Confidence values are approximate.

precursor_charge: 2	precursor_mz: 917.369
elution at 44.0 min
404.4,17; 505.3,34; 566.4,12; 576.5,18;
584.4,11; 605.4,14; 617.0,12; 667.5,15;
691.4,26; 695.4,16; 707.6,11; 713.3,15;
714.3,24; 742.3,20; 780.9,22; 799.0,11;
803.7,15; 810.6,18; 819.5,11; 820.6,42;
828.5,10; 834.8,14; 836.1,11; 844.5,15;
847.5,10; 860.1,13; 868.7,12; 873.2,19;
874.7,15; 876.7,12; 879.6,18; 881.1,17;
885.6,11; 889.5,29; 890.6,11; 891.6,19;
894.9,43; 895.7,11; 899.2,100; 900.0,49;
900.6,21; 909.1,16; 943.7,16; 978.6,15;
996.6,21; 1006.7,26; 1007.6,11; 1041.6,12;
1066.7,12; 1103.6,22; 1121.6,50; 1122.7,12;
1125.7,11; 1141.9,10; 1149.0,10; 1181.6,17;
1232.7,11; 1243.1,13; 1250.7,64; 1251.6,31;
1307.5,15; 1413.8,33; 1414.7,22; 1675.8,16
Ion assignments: y4 = 404.4 | y5 = 505.3 | b5-H2O = 566.4 | y6 = 576.5 | b5 = 584.4 | y7 = 691.4 | b6-H2O = 695.4 | y13 2+ = 707.6 | b6 = 713.3 | y14 2+ = 780.9 | b7-H2O = 810.6 | y8 = 820.6 | b7 = 828.5 | y9 = 891.6 | b8 = 943.7 | b9-H2O = 996.6 | y10 = 1006.7 | y10 isotope = 1007.6 | y11-H2O = 1103.6 | y11 = 1121.6 | y11 isotope = 1122.7 | b10-H2O = 1125.7 | y12-H2O = 1232.7 | y12 = 1250.7 | y12 isotope = 1251.6 | y13 = 1413.8 | y13 isotope = 1414.7 | y15 = 1675.8
Matches:
* SADFYEDDAEDATAADK [99%]
Modified residues: none
Molecular formula: C76H108N18O35
Calculated mass: 1832.7224 Da
Explained intensity: 48%
Bond coverage: 12 of 16
Observed mass: 1832.723 Da

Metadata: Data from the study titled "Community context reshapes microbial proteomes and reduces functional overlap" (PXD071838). The sample was digested using trypsin. Fragmentation | CID. Expect fragment mass errors of up to 0.5 m/z.